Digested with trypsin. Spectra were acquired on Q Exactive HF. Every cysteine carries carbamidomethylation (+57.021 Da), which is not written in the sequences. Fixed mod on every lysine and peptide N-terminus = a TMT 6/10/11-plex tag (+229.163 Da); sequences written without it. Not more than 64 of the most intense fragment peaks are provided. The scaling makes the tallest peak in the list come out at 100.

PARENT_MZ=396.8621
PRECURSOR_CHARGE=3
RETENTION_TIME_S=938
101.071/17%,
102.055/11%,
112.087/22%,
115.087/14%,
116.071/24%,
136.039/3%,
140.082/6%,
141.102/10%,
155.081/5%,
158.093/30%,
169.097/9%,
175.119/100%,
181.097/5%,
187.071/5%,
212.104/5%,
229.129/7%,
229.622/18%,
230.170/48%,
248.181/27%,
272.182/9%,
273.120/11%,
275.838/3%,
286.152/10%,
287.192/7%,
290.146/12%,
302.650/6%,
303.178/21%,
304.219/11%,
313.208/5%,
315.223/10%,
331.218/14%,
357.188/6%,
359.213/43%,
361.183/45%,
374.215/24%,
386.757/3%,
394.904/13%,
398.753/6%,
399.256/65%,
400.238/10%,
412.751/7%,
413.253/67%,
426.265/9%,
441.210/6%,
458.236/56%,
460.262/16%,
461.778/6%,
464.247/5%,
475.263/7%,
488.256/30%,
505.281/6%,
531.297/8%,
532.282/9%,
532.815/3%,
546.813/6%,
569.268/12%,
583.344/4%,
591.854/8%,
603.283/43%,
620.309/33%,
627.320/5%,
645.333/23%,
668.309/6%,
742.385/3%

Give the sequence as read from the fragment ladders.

Precursor (3+) at m/z 396.8621: neutral mass 1187.564 Da.

y series, C-terminal residue first, counted from water plus a proton (19.018):
y1 175.119: +156.101 = R
y2 290.146: +115.027 = D
y3 361.183: +71.037 = A
y4 458.236: +97.053 = P
From the end of the y ladder to the whole peptide (MH+): 730.34 = a stretch that the mass alone does not identify

b series, reading in from the N-terminus, initial value a proton (1.007):
b1 359.213: +358.206 = E with the terminal +229.16
b2 488.256: +129.043 = E
b3 603.283: +115.027 = D

Joining the ladders at b 603.283 and y 458.236: 128.06 = Q

The match is EEDQPADR (calculated mass 1187.562 Da).

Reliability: firm
Ion assignments:
immonium Q 101.071
immonium E 102.055
immonium R-NH3 112.087
int. PA-CO 141.102
y1-NH3 158.093
int. PA 169.097
y1 175.119
y3^2 181.097
int. AD 187.071
y4^2 229.622
intact tag 230.170
y2-NH3 273.120
y2 290.146
a1 331.218
b1 359.213
y3 361.183
y4-NH3 441.210
y4 458.236
a2 460.262
b2 488.256
y5-NH3 569.268
b3 603.283